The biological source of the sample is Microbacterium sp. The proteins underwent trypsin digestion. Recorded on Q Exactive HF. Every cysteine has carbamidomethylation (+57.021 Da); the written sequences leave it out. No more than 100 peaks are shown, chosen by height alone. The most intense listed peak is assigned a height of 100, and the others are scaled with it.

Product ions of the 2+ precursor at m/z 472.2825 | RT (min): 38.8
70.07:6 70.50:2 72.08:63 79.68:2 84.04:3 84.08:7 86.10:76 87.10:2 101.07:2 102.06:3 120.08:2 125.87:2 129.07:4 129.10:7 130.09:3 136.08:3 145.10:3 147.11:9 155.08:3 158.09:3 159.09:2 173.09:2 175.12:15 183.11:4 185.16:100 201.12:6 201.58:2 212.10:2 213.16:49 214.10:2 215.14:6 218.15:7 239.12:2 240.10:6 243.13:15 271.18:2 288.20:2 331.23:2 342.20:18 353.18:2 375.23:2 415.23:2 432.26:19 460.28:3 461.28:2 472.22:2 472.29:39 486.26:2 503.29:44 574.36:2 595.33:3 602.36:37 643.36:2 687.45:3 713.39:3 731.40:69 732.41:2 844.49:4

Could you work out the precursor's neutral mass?
The expression (m/z − 1.00728) × 2 evaluates to 942.550 Da.

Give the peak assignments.
* 175.12 = y1 +R
* 288.20 = y2 +L
* 375.23 = y3 +S
* 432.26 = y4 +G
* 503.29 = y5 +A
* 602.36 = y6 +V
* 731.40 = y7 +E
* 844.49 = y8 +L
* 213.16 = b2 +VL
* 342.20 = b3 +E
* 158.09 = y1-17
* 271.18 = y2-17
* 415.23 = y4-17
* 713.39 = y7-18
* 185.16 = a2
* 101.07 = internal AG-28
* 129.07 = internal AG
* 183.11 = internal SL-18
* 201.12 = internal SL
* 215.14 = internal LE-28
* 243.13 = internal LE
* 72.08 = immonium V
* 84.04 = immonium E-18
* 86.10 = immonium L/I
* 102.06 = immonium E
* 87.10 = immonium L/I+i
* 732.41 = y7+i

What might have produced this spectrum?
1) VLEVAGSLR - very strong, 99%

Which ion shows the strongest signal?
Ion: a2. m/z: 185.16. Corresponds to the first 2 residues (VL), charge 1+, minus CO.